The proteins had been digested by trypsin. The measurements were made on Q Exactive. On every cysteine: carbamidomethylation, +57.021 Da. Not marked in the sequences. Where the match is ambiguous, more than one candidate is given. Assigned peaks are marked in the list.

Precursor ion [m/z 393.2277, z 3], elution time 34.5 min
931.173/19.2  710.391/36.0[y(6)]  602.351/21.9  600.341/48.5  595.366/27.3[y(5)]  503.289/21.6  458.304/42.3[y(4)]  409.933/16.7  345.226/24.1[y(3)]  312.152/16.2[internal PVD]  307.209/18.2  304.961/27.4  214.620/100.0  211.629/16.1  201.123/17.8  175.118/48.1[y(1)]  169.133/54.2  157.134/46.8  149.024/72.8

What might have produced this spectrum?
GTIPVDHIVAR 99%

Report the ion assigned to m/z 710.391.
At m/z 710.391 the ion is y(6), which denotes the last 6 residues (DHIVAR), charge 1+.

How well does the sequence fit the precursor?
Compared with the calculated m/z (393.2278), the error amounts to -0.2 ppm.